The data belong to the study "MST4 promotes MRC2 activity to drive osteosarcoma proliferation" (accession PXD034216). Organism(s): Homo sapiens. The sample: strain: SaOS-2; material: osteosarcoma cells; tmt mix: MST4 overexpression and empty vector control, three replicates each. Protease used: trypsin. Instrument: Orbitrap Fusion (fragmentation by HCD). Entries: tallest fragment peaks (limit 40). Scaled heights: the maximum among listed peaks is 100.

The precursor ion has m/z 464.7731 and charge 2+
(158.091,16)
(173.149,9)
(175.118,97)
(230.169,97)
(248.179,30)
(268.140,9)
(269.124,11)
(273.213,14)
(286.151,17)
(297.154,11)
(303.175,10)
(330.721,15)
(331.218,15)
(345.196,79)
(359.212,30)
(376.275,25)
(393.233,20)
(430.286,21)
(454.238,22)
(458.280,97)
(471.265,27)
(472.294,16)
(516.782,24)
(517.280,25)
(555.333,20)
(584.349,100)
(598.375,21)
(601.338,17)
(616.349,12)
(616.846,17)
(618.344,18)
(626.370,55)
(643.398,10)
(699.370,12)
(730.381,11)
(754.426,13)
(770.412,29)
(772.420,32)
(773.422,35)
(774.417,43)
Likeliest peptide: [TMT6plex]-EVPAAGR - 95%
Mods: a TMT 6/10/11-plex tag on the N-terminus; Molecular formula: C37[13C]4H70N11[15N]O12; Explained intensity: 48%; Protein: RNA polymerase II subunit A C-terminal domain phosphatase (CTDP1, Q9Y5B0); Location: 2-8; Species: Homo sapiens
Explained peaks: y1+ at 175.118, y3+ at 303.175, y5+ at 471.265, b1+ at 359.212, b2+ at 458.280, b3+ at 555.333, b4+ at 626.370, b6+ at 754.426, y1-NH3+ at 158.091, y3-NH3+ at 286.151, y5-NH3+ at 454.238, a1+ at 331.218, a2+ at 430.286, a4+ at 598.375, internal-PAAG at 297.154, cleaved tag at 230.169